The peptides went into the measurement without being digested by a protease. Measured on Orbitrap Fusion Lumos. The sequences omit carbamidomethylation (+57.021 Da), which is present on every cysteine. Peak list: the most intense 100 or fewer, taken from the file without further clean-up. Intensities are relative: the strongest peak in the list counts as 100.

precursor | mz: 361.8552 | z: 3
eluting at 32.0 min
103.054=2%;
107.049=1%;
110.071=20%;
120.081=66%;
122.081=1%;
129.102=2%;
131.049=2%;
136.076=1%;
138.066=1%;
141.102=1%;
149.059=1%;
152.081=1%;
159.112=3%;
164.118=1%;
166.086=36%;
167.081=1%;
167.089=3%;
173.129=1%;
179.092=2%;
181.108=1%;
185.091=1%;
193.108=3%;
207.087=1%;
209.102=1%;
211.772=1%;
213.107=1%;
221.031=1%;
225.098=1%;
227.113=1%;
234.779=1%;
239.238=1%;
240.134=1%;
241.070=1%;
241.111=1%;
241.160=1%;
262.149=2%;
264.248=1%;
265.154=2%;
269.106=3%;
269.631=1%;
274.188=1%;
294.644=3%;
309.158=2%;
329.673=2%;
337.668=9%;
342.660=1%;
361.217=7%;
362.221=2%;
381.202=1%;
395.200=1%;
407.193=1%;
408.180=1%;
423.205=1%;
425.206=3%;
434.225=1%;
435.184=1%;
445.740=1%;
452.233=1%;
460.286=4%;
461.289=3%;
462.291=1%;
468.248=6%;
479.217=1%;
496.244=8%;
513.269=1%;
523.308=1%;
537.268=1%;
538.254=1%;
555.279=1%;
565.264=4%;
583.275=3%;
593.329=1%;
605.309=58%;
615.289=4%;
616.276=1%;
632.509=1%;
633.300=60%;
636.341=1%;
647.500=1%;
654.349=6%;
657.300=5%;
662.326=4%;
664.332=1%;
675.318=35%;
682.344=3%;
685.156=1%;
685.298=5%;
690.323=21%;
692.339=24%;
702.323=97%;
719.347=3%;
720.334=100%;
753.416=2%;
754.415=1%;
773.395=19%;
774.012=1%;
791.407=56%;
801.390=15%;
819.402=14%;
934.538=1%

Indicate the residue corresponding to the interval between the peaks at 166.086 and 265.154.
The separation is 99.068, consistent with valine (V) at residue mass 99.068.

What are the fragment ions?
mz,ion
166.086,y1 +F
265.154,y2 +V
269.106,b2 +HM
425.206,b3 +R
213.107,b3++
496.244,b4 +A
633.300,b5 +H
720.334,b6 +S
819.402,b7 +V
407.193,b3-H2O
408.180,b3-NH3
479.217,b4-NH3
615.289,b5-H2O
616.276,b5-NH3
702.323,b6-H2O
801.390,b7-H2O
241.111,a2
468.248,a4
605.309,a5
692.339,a6
791.407,a7
181.108,internal AH-CO
207.087,internal HS-H2O
209.102,internal AH
225.098,internal HS
395.200,internal AHSV
452.233,internal RAHS
110.071,H immonium
120.081,F immonium
167.089,y1 isotope

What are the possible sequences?
HMRAHSVVF
How sure: 0.99
Other contenders: nothing close

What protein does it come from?
Zinc finger protein 516 (ZNF516, Q92618, Homo sapiens), residues 1116 to 1124.

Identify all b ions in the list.
b2, b3, b4, b5, b6 and b7.

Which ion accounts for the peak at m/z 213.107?
The signal at m/z 213.107 is annotated b3++: the first 3 residues (HMR), charge 2+.